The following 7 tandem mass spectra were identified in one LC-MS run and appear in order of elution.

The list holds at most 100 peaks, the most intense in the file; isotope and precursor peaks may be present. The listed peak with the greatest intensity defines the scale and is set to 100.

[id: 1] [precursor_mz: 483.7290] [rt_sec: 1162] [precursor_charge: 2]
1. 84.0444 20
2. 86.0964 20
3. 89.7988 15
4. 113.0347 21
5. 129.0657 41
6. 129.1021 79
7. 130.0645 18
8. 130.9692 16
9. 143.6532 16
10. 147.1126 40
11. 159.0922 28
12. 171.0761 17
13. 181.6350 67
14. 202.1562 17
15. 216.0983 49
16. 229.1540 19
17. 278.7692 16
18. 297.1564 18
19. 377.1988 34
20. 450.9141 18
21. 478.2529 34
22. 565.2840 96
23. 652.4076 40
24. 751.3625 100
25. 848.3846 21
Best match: TNWSTTEK 0.99
Modifications: none
Chemical formula: C41H63N11O16
Mass error: -2.0 ppm
From protein: Small ribosomal subunit protein uS2c (rps2, P56797)
Protein's organism: Arabidopsis thaliana
Cleavage: one end was not made by the enzyme
Fragment ions:
immonium E-H2O	84.0444
y1-H2O	129.1021
y1	147.1126
immonium W	159.0922
b2	216.0983
y3	377.1988
y4	478.2529
y5	565.2840
y6	751.3625
y7-NH3	848.3846

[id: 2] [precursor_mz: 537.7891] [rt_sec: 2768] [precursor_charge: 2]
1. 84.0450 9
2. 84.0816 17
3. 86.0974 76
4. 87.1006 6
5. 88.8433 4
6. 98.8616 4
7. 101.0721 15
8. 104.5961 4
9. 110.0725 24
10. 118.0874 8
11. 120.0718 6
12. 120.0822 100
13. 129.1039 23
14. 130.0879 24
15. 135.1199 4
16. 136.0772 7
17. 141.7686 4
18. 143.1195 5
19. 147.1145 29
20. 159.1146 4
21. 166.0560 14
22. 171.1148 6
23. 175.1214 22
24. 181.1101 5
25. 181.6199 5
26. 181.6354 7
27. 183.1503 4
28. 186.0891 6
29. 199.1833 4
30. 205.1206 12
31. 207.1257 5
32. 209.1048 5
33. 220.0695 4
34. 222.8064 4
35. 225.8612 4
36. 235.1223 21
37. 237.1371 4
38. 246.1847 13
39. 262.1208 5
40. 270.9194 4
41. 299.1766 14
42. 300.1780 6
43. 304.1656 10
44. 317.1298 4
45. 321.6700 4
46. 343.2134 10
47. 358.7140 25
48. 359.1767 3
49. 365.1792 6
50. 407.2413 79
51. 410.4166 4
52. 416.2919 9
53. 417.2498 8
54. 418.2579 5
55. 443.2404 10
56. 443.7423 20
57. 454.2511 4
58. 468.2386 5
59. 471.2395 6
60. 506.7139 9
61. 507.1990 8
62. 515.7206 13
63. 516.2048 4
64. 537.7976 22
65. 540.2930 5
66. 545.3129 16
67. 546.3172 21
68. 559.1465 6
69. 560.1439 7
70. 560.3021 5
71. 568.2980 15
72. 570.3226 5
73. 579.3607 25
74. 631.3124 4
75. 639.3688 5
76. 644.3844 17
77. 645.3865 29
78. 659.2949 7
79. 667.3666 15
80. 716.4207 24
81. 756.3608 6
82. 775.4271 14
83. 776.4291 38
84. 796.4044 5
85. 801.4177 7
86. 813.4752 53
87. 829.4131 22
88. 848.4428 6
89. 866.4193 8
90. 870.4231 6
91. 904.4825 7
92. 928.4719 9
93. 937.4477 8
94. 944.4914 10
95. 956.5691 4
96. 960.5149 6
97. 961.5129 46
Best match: GGFPHYGIVK 0.99
Modifications: none
Chemical formula: C52H75N13O12
Mass error: -2.0 ppm
Cleavage: one end was not made by the enzyme
Fragment ions:
immonium K-NH3	84.0816
immonium L/I	86.0974
immonium L/I isotope	87.1006
immonium H	110.0725
immonium F	120.0822
y1-H2O	129.1039
y1-NH3	130.0879
immonium Y	136.0772
int GI-CO	143.1195
y1	147.1145
int GI	171.1148
int PH-CO	207.1257
int PH	235.1223
y2	246.1847
b3	262.1208
y6++	358.7140
b4	359.1767
y7++	407.2413
y4	416.2919
int HYGI	471.2395
p++	537.7976
int PHYGI	568.2980
y5	579.3607
a6	631.3124
b6	659.2949
int PHYGIV	667.3666
y6	716.4207
a8	801.4177
y7	813.4752
b8	829.4131
b9	928.4719

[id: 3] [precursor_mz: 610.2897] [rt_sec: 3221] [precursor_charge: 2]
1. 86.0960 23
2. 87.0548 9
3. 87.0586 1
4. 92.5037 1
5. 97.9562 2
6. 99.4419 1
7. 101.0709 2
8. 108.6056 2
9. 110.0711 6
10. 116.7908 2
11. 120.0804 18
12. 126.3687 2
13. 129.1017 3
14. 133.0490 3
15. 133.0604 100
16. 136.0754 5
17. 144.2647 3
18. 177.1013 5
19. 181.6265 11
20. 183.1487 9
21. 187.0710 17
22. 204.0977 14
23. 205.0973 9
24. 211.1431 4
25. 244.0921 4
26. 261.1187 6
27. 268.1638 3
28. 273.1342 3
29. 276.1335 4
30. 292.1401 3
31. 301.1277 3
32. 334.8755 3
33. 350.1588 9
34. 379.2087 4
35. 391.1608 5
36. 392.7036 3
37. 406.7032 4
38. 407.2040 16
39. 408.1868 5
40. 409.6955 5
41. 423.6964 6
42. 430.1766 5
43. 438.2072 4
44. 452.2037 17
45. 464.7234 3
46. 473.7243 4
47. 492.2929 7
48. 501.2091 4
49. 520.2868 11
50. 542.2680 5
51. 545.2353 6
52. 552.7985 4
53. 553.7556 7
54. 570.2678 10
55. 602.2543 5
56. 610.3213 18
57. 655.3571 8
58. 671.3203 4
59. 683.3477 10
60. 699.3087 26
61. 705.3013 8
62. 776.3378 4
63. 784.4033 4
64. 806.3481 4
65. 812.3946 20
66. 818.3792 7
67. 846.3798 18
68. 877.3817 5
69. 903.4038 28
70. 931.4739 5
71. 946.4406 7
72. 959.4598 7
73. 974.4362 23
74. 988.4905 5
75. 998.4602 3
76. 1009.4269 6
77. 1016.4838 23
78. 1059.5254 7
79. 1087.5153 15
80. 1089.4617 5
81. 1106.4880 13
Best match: IPTAHYEFGAN 0.99
Modifications: none
Chemical formula: C56H78N14O17
Mass error: -1.7 ppm
Cleavage: one end was not made by the enzyme
Fragment ions:
immonium L/I	86.0960
immonium N	87.0548
immonium H	110.0711
immonium F	120.0804
y1	133.0604
immonium Y	136.0754
int FG-CO	177.1013
a2	183.1487
y2-NH3	187.0710
y2	204.0977
int FG	205.0973
b2	211.1431
y3-NH3	244.0921
y3	261.1187
int HY-CO	273.1342
int FGA	276.1335
int HY	301.1277
y4-NH3	391.1608
b7++	406.7032
int PTAH	407.2040
y4	408.1868
a5	492.2929
int AHYE	501.2091
b5	520.2868
y10-NH3++	545.2353
y10++	553.7556
int PTAHY	570.2678
a6	655.3571
b6	683.3477
int PTAHYE	699.3087
b7	812.3946
b8	959.4598
a9	988.4905
b9-H2O	998.4602
y9	1009.4269
b9	1016.4838
a10	1059.5254
b10	1087.5153
y10-NH3	1089.4617
y10	1106.4880

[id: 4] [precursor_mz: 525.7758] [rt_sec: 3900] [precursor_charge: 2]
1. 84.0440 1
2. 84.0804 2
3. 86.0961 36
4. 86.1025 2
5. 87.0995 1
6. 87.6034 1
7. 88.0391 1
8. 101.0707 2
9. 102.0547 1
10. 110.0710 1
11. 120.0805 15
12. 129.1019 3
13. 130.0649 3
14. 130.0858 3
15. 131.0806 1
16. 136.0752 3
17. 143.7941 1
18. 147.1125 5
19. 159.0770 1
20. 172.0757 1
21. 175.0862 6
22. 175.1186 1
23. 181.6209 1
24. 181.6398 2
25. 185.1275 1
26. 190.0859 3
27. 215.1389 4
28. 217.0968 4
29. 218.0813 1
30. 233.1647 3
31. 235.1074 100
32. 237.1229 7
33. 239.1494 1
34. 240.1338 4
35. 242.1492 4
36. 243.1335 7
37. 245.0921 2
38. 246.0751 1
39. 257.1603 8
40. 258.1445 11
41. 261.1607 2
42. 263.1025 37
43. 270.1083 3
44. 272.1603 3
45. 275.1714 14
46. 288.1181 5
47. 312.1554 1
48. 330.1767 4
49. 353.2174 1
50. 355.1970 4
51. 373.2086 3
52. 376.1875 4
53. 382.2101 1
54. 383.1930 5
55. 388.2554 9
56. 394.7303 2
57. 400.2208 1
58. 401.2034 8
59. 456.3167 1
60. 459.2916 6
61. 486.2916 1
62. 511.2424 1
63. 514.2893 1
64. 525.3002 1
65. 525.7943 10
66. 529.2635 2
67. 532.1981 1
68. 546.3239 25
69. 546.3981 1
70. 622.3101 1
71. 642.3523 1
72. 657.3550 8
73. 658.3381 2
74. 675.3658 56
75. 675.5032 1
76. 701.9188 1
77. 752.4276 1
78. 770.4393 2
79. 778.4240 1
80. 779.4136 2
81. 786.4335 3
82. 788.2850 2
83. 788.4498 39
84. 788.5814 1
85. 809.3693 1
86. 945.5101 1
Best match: DFIESAIQK 0.99
Modifications: none
Chemical formula: C47H75N11O16
Mass error: -2.2 ppm
Cleavage: one end was not made by the enzyme
Fragment ions:
immonium E-H2O	84.0440
immonium K-NH3	84.0804
immonium L/I	86.0961
immonium L/I isotope	87.0995
a1	88.0391
immonium Q	101.0707
immonium E	102.0547
immonium F	120.0805
y1-H2O	129.1019
y1-NH3	130.0858
int SA-CO	131.0806
y1	147.1125
int SA	159.0770
int AI	185.1275
int IE-CO	215.1389
int FI-CO	233.1647
a2	235.1074
int IQ	242.1492
int IE	243.1335
b2-H2O	245.0921
y2-H2O	257.1603
y2-NH3	258.1445
int FI	261.1607
b2	263.1025
int ESA-H2O	270.1083
int SAI	272.1603
y2	275.1714
int ESA	288.1181
b3	376.1875
y3	388.2554
y7++	394.7303
int SAIQ	400.2208
int IESA	401.2034
y4	459.2916
y5	546.3239
y6-H2O	657.3550
y6-NH3	658.3381
y6	675.3658
y7-H2O	770.4393
y7	788.4498

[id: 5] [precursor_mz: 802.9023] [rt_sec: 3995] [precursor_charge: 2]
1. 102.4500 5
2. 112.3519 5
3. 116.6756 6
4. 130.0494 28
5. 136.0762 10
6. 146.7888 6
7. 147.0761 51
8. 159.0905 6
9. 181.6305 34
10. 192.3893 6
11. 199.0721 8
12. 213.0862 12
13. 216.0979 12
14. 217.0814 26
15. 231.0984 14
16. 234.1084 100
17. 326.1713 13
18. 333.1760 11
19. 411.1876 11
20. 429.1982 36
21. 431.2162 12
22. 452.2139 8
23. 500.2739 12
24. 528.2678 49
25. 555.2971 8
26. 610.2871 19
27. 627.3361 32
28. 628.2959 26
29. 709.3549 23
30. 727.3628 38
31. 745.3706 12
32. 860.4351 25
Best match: ETISGGTVPTTEVVSQ 0.90
Modifications: none
Chemical formula: C67H113N17O28
Mass error: -2.5 ppm
Cleavage: one end was not made by the enzyme
Fragment ions:
y1-NH3	130.0494
y1	147.0761
b2-H2O	213.0862
y2-H2O	216.0979
y2-NH3	217.0814
b2	231.0984
y2	234.1084
b3-H2O	326.1713
y3	333.1760
int PTTE	429.1982
b4	431.2162
int PTTEV	528.2678
int PTTEVV	627.3361
b7-H2O	628.2959
b8-H2O	727.3628
b8	745.3706
y8	860.4351

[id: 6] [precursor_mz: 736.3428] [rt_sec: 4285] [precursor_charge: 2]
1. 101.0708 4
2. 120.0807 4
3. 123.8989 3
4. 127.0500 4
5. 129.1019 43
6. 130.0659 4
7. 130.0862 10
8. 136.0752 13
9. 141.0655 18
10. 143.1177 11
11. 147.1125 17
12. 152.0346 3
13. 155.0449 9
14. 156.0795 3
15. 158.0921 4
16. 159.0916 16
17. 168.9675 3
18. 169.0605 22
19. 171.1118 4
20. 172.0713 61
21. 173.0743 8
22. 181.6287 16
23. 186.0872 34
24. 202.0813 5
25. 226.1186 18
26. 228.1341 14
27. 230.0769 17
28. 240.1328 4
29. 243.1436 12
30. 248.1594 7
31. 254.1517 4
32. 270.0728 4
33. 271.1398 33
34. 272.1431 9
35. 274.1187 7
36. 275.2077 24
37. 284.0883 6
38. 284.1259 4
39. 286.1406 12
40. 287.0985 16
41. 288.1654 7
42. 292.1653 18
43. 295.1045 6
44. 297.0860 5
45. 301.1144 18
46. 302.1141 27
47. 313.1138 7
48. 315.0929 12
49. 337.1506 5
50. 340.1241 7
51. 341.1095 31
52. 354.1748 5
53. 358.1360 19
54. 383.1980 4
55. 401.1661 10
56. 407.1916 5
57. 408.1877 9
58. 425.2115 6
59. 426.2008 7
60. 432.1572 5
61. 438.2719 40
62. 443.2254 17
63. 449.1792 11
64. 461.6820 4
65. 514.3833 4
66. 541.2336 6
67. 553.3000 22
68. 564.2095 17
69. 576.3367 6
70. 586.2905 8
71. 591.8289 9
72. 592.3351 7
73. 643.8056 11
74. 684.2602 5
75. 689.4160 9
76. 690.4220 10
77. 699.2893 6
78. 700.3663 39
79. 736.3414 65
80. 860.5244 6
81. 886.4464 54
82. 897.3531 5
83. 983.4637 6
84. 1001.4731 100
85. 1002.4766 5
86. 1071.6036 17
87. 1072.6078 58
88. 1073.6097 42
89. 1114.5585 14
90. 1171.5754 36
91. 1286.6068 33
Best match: ANDGIDWFDYKK 0.99
Modifications: none
Chemical formula: C68H94N16O21
Mass error: -4.7 ppm
Cleavage: one end was not made by the enzyme
Fragment ions:
immonium F	120.0807
y1-H2O	129.1019
y1-NH3	130.0862
immonium Y	136.0752
int GI-CO	143.1177
y1	147.1125
a2	158.0921
immonium W	159.0916
b2-NH3	169.0605
int GI	171.1118
b2	186.0872
int ND-CO	202.0813
int ND	230.0769
int DW-CO	274.1187
y2	275.2077
b3-NH3	284.0883
int DGI	286.1406
int NDG	287.0985
int YK	292.1653
b3	301.1144
int DW	302.1141
b4-H2O	340.1241
b4-NH3	341.1095
b4	358.1360
int DGID	401.1661
int DYK	407.1916
y3	438.2719
int DWF	449.1792
y4	553.3000
int DWFD	564.2095
y9++	586.2905
y10++	643.8056
y5	700.3663
p++	736.3414
y6	886.4464
y7-H2O	983.4637
y7	1001.4731
y7 isotope	1002.4766
y8	1114.5585
y9	1171.5754
y10	1286.6068

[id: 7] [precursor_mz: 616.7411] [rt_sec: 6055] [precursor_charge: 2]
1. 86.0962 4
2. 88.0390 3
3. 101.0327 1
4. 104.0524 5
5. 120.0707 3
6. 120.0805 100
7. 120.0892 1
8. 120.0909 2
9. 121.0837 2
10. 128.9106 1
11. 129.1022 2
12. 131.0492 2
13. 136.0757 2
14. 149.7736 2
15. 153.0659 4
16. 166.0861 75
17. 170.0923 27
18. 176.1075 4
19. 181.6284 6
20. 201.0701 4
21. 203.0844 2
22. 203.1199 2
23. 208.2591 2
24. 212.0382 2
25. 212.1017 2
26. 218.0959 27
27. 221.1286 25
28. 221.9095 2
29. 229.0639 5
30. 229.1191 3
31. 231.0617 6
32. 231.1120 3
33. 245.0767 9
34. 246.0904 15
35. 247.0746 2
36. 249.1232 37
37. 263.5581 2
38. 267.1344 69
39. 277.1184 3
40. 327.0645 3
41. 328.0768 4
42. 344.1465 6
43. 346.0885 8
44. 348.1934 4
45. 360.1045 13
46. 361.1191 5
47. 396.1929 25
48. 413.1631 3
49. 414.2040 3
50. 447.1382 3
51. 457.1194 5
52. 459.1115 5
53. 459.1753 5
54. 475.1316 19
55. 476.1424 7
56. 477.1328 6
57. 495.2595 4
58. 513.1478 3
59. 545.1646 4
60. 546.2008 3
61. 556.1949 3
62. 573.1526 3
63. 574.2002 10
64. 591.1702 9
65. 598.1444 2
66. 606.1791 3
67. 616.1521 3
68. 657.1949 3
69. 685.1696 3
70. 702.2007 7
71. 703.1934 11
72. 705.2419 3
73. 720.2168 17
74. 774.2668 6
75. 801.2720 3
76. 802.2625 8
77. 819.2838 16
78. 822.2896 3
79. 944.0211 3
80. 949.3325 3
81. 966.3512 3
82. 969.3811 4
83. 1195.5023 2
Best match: NMDDDEVFTF 0.99
Modifications: none
Chemical formula: C53H73N11O21S
Mass error: -2.2 ppm
Cleavage: one end was not made by the enzyme
Fragment ions:
immonium D	88.0390
immonium M	104.0524
immonium F	120.0805
immonium F isotope	121.0837
y1	166.0861
a2	218.0959
b2-NH3	229.0639
int EV	229.1191
int DD	231.0617
int DE	245.0767
b2	246.0904
int MD	247.0746
y2-H2O	249.1232
y2	267.1344
int DEV	344.1465
int DDD	346.0885
int VFT	348.1934
int DDE	360.1045
b3	361.1191
y3-H2O	396.1929
y3	414.2040
b4-NH3	459.1115
int DDEV	459.1753
int DDDE	475.1316
b4	476.1424
int MDDD	477.1328
y4-H2O	495.2595
b5-H2O	573.1526
b5	591.1702
b6-H2O	702.2007
b6-NH3	703.1934
b6	720.2168
b7-H2O	801.2720
b7-NH3	802.2625
b7	819.2838
b8-NH3	949.3325
b8	966.3512
y8-H2O	969.3811

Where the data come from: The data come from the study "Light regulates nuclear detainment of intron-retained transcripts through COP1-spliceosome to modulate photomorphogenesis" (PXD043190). This one is from Arabidopsis thaliana. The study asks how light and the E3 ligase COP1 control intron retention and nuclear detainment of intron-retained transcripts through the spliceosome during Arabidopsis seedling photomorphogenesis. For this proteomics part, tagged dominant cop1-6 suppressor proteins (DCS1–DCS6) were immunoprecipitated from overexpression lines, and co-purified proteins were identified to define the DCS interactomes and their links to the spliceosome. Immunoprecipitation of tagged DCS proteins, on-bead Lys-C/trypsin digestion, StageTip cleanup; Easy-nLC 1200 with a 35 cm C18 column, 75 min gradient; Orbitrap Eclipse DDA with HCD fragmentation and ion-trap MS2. The protease here was trypsin. Frag. method: HCD.